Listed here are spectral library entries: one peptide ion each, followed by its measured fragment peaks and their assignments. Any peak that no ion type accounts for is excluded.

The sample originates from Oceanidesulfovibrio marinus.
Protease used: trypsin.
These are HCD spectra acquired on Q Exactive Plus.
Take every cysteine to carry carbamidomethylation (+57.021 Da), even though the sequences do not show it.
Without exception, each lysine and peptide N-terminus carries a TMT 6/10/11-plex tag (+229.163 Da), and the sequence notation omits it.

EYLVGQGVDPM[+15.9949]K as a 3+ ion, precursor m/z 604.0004
136.075 9 Imm-Y
230.170 31 intact tag
243.109 8 internal-GQG
272.124 4 internal-GVD
278.686 14 y3-CH4SO^2
310.685 100 y3^2
359.213 7 b1
368.198 18 y4^2
376.275 28 y1
459.311 7 y2-CH4SO
522.275 15 b2
523.312 12 y2
556.365 42 y3-CH4SO
620.363 51 y3
635.359 48 b3
671.391 12 y4-CH4SO
734.428 45 b4
735.383 9 y4
791.447 14 b5
919.510 7 b6
976.529 25 b7
1075.591 5 b8
1190.621 6 b9
Certainty: confident, 99%

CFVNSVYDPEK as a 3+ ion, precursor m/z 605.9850
120.081 8 Imm-F
136.076 46 Imm-Y
230.170 23 intact tag
301.689 70 y3^2
376.276 36 y1
390.201 8 b1
505.318 22 y2
537.269 17 b2
602.371 100 y3
636.337 23 b3
717.398 14 y4
750.380 15 b4
809.415 4 a5
819.400 22 b5-H2O
837.413 33 b5
880.462 12 y5
936.481 12 b6
1214.570 5 b8
Certainty: confident, 99%

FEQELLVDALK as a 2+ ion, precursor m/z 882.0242
120.081 16 Imm-F
230.170 84 intact tag
349.243 8 a1
376.275 87 y1
377.238 26 b1
478.286 6 a2
489.359 21 y2
506.281 35 b2
560.396 100 y3
634.341 12 b3
675.422 30 y4
735.387 6 a4
763.383 27 b4
774.492 24 y5
873.017 17 precursor-H2O^2
876.466 27 b5
887.577 17 y6
989.550 32 b6
1000.658 13 y7
1088.623 17 b7
1129.703 7 y8
1203.646 45 b8
1257.773 11 y9
1274.686 12 b9
1386.815 9 y10
1387.776 13 b10
Certainty: confident, 99%

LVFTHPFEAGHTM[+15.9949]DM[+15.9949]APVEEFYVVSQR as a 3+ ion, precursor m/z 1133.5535
110.071 8 Imm-H
175.119 13 y1
230.170 13 intact tag
303.177 3 y2
315.259 6 a1
343.254 19 b1
373.182 3 y3-NH3
390.209 20 y3
414.326 3 a2
442.322 17 b2
489.277 14 y4
588.346 9 y5
589.391 8 b3
600.833 8 b8^2
636.352 7 b9^2
664.863 9 b10^2
690.439 14 b4
733.393 17 b11^2
751.408 6 y6
774.911 6 b12-H2O^2
775.413 7 b12-H2O^2 13C
783.916 9 b12^2
799.502 7 a5
809.487 4 b5-H2O
827.497 29 b5
898.479 7 y7
914.949 13 b14^2
988.467 4 b15^2
988.967 6 b15^2 13C
1023.984 7 b16^2
1027.522 7 y8
1112.221 38 precursor-CH4SO^3
1112.553 100 precursor-CH4SO^3 13C
1127.549 6 precursor-H2O^3
1156.566 7 y9
1200.661 7 b8
1271.698 4 b9
1328.722 6 b10
1352.684 32 y11
1423.718 8 y12
1506.754 7 y13-CH4SO
1570.755 5 y13
1571.757 5 y13 13C
1621.779 4 y14-CH4SO
Certainty: confident, 99%

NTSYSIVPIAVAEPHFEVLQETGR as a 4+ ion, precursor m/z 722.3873
101.071 12 Imm-Q
102.055 11 Imm-E
120.081 46 Imm-F
136.076 40 Imm-Y
171.112 13 internal-AV
175.119 21 y1
183.149 100 internal-PI-CO
211.144 52 internal-PI
230.170 36 intact tag
235.119 25 internal-PH
242.149 12 internal-LQ
259.107 14 internal-FE-H2O
277.118 17 internal-FE
282.181 70 internal-PIA
310.212 11 internal-IVP
333.188 12 y3
381.249 28 internal-VPIA
452.286 16 internal-PIAVA
532.292 19 b3
581.330 20 internal-PIAVAE
608.310 20 y10^2
631.666 11 y17^3
656.835 50 y11^2
695.355 23 b4
702.380 12 y19^3
703.375 21 y6
756.874 13 y13^2
764.377 67 b5-H2O
782.387 84 b5
806.410 16 y14^2
841.928 41 y15^2
867.478 13 a6
877.460 24 b6-H2O
895.471 81 b6
931.482 15 y8
946.996 45 y17^2
994.540 40 b7
1078.552 23 y9
1312.663 65 y11
1512.744 12 y13
Certainty: confident, 99%